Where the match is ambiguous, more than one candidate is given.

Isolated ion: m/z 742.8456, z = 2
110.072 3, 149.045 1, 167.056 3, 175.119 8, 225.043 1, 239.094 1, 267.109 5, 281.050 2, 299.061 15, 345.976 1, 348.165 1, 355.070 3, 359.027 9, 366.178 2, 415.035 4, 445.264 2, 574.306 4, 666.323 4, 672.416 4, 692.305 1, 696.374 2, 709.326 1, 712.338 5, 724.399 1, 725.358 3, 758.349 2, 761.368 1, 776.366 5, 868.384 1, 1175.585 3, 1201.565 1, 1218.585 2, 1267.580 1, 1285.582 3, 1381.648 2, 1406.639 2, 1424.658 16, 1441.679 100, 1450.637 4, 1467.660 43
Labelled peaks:
y1 +R	175.119
y3 +NR	445.264
y4 +E	574.306
y6 +SD	776.366
y10	1218.585
b2 +HE	267.109
b3 +V	366.178
b6 +K(+43.01)GD	709.326
y6-H2O	758.349
y10-NH3	1201.565
b3-H2O	348.165
b6-NH3	692.305
imm(H)	110.072
Matches:
#1 HEVK(+43.01)GDSDENRR (confidence 35%)
#2 none of these (confidence 65%)

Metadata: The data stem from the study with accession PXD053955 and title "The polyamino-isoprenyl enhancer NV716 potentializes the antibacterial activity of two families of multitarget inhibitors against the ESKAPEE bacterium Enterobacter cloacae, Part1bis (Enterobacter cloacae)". Material from Enterobacter cloacae was analysed. Sample details: strain: ATCC 23355; material: cell lysate; extract: streptavidin enrichment of click-labelled proteins. The peptides come from proteins digested with trypsin. The instrument in this experiment was Q Exactive Plus. Peaks come from MaxQuant's processed lists, in which most multiply charged fragments are given as 1+.